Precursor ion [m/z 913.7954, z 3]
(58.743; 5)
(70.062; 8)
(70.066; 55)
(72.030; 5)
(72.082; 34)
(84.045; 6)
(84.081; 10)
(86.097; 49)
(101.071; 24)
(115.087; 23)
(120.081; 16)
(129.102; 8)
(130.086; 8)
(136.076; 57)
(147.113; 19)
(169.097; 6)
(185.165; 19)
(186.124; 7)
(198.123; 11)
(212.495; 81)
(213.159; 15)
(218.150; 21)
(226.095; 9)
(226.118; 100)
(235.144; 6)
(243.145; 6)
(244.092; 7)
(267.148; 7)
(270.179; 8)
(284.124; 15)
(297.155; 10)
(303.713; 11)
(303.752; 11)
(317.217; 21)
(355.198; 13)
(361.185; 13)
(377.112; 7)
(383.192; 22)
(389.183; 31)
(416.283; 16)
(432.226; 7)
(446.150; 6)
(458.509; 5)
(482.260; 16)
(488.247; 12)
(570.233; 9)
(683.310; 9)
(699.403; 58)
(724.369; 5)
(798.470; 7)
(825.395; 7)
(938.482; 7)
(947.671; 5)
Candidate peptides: {"DVAM(+15.99)HIAAIAPQYVSDDQVPADVVAK": "90%"}
Mods: oxidation on M4 | Chemical formula: C120H191N31O40S | Precursor mass error: +2.1 ppm | Share of listed intensity explained: 57% | Bond coverage: 10 of 25 | Source protein: Elongation factor Ts (tsf, A0A3F3GZQ5) | Taxon: Fructobacillus tropaeoli | Stretches of unproven order: D1-H5, A10-Q18, P20-D22
Peak labels:
(58.743; 5) [unknown]
(70.062; 8) [unknown]
(70.066; 55) [immonium P]
(72.030; 5) [unknown]
(72.082; 34) [immonium V]
(84.045; 6) [immonium Q-17]
(84.081; 10) [immonium K-17]
(86.097; 49) [immonium L/I]
(101.071; 24) [immonium Q]
(115.087; 23) [unknown]
(120.081; 16) [unknown]
(129.102; 8) [y1-18]
(130.086; 8) [y1-17]
(136.076; 57) [immonium Y]
(147.113; 19) [y1]
(169.097; 6) [unknown]
(185.165; 19) [unknown]
(186.124; 7) [unknown]
(198.123; 11) [unknown]
(212.495; 81) [unknown]
(213.159; 15) [unknown]
(218.150; 21) [y2]
(226.095; 9) [unknown]
(226.118; 100) [unknown]
(235.144; 6) [unknown]
(243.145; 6) [unknown]
(244.092; 7) [unknown]
(267.148; 7) [unknown]
(270.179; 8) [internal-VVA]
(284.124; 15) [internal-PAD]
(297.155; 10) [internal-APQ]
(303.713; 11) [unknown]
(303.752; 11) [unknown]
(317.217; 21) [y3]
(355.198; 13) [unknown]
(361.185; 13) [unknown]
(377.112; 7) [unknown]
(383.192; 22) [internal-VPAD]
(389.183; 31) [internal-PQY]
(416.283; 16) [y4]
(432.226; 7) [unknown]
(446.150; 6) [internal-SDDQ]
(458.509; 5) [unknown]
(482.260; 16) [internal-PADVV]
(488.247; 12) [internal-PQYV]
(570.233; 9) [b5]
(683.310; 9) [b6]
(699.403; 58) [y7]
(724.369; 5) [unknown]
(798.470; 7) [y8]
(825.395; 7) [b8]
(938.482; 7) [b9]
(947.671; 5) [unknown]

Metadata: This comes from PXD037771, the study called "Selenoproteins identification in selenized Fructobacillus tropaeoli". Species: Fructobacillus tropaeoli. The sample: strain: CRL 2034; material: cell-free extract; medium: MRSf; time: 24 h growth; extract: size-exclusion chromatography selenium peak fraction, trypsin digest. Digestion enzyme: trypsin. Fragment spectra were generated by HCD and measured on Q Exactive HF.